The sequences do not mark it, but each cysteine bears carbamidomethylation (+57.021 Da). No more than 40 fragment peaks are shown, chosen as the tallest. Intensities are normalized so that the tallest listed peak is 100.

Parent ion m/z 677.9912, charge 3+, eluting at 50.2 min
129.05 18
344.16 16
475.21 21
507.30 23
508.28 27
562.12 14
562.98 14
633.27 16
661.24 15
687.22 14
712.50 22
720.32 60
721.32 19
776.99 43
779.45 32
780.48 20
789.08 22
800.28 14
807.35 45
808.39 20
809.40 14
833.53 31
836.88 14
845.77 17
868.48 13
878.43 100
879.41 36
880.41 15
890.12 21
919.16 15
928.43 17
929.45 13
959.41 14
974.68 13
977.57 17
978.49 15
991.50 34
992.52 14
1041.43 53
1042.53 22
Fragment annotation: y4+ = 508.28 | y6+ +PD = 720.32 | y7+ +S = 807.35 | y8+ +A = 878.43 | y9+ +I = 991.50 | y16++ = 959.41 | b7+ = 800.28 | b8+ +K = 928.43 | b9+ +L = 1041.43 | y1-H2O+ = 129.05 | y6+ 13C = 721.32 | y7+ 13C = 808.39 | y8+ 13C = 879.41 | b8+ 13C = 929.45 | y9+ 13C = 992.52 | b9+ 13C = 1042.53
Rank 1: GGFM(+15.99)EFDKLIASPDMMVK
ID confidence: 0.90
Modified residues: oxidation on M4
Error: +0.1 ppm
Bonds covered: 8 of 17
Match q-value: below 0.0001
Precursor neutral mass: 2030.952 Da
Order not shown by the fragments: F3-D7, P13-D14, M15-K18

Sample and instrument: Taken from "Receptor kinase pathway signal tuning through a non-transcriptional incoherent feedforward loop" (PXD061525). The analysed material came from Arabidopsis thaliana. The study asks how CLE45 peptide signalling through the receptor kinase BAM3 regulates its downstream effector MAKR5 in Arabidopsis vascular development. MAKR5-GFP was immunoprecipitated from wild-type or bam3-2 backgrounds after mock or CLE45 treatment in three experiments (roots, seedlings, VISUAL-assay cotyledons). Interactors and MAKR5 phosphorylation were analysed by LC-MS/MS. Recorded for this sample: treatment: CLE45 peptide; material: roots; dose: 20 nM; time: 3 h treatment; extract: anti-GFP immunoprecipitate, gel lane 15-250 kDa. The proteins were cleaved with trypsin. Mass spectrometer used: Orbitrap Fusion. Fragment m/z values are accurate only to about 0.5.